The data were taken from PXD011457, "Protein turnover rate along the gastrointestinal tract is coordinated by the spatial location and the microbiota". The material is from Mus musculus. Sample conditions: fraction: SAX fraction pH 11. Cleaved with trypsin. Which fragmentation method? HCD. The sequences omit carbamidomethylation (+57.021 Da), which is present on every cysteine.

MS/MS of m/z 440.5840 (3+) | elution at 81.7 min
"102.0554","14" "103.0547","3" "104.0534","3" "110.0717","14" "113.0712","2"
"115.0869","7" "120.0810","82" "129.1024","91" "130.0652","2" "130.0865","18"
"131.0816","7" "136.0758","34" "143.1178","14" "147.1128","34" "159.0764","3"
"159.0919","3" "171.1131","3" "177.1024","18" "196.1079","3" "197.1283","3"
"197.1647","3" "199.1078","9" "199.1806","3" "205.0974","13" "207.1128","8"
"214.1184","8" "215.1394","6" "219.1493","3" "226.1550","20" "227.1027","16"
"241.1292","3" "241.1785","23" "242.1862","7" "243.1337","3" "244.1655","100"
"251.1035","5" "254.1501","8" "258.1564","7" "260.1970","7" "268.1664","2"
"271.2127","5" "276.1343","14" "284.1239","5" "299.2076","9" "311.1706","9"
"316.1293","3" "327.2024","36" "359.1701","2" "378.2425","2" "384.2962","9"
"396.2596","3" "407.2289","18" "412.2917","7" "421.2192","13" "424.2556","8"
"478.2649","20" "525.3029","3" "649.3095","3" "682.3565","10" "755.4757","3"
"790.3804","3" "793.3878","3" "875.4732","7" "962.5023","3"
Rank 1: IKGLPEGFAYPK
Estimated probability: 99%
Chemical formula: C64H98N14O16 | Calculated mass: 1318.7285 Da | Precursor error: +1.2 ppm | Matched intensity: 72% | Backbone bonds with an ion: 8 of 11 | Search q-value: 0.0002 | Protein: Sulfide:quinone oxidoreductase, mitochondrial (Sqor, Q9R112) | Residues: 154-165 | Taxon: Mus musculus | Order not fixed by the main ion series: I1-K2, P5-E6, G7-F8
Marked peaks:
  102.0554 immonium E
  120.0810 immonium F
  129.1024 y1-H2O
  130.0865 y1-NH3
  136.0758 immonium Y
  143.1178 int. GL-CO
  147.1128 y1
  171.1131 int. GL
  177.1024 int. GF-CO
  199.1078 int. PE-CO
  205.0974 int. GF
  226.1550 y2-H2O
  227.1027 int. PE
  242.1862 b2
  244.1655 y2
  268.1664 int. GLP
  271.2127 a3
  276.1343 int. GFA
  284.1239 int. PEG
  299.2076 b3
  384.2962 a4
  396.2596 int. KGLP
  407.2289 y3
  412.2917 b4
  478.2649 y4
  682.3565 y6
  793.3878 y7-H2O